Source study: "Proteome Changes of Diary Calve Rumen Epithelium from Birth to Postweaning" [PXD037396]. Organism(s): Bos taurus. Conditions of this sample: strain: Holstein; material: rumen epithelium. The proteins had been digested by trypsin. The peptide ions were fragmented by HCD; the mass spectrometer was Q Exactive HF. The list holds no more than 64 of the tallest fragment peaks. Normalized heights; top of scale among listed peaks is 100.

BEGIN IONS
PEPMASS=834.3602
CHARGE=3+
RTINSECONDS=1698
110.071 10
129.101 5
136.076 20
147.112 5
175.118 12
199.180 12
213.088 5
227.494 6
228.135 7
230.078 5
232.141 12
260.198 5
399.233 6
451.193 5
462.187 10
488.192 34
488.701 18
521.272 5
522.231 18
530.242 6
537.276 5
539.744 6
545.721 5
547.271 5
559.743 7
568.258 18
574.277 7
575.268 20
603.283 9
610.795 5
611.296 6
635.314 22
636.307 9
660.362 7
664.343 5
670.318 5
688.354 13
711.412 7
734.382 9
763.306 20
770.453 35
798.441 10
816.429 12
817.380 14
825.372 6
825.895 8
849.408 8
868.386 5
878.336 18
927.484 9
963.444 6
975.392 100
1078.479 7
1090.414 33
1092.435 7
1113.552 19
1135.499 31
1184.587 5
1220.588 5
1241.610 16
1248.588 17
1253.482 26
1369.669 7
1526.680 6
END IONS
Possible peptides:
1. PSEHAIVDNDGLYDPDC[Carbamidomethyl]DQQGR [firm, 99%]
Molecular formula: C102H153N31O41S; Calculated mass: 2500.0561 Da; Error: +1.1 ppm; Bonds covered: 16 of 21; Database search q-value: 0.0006; Protein: Tumor-associated calcium signal transducer 2 (TACSTD2, F1MSN2)
Peak identities:
- 175.118: y1 +R
- 232.141: y2 +G
- 603.283: y5 +DQQ
- 763.306: y6 +C[Carbamidomethyl]
- 878.336: y7 +D
- 975.392: y8 +P
- 488.192: y8^2
- 1090.414: y9 +D
- 545.721: y9^2
- 1253.482: y10 +Y
- 451.193: b4
- 522.231: b5 +A
- 635.314: b6 +I
- 734.382: b7 +V
- 849.408: b8 +D
- 963.444: b9 +N
- 1078.479: b10 +D
- 539.744: b10^2
- 1135.499: b11 +G
- 568.258: b11^2
- 1248.588: b12 +L
- 1526.680: b14 +YD
- 559.743: b11-NH3^2
- 1220.588: a12
- 213.088: internal-DP
- 230.078: internal-DN
- 110.071: immonium H
- 136.076: immonium Y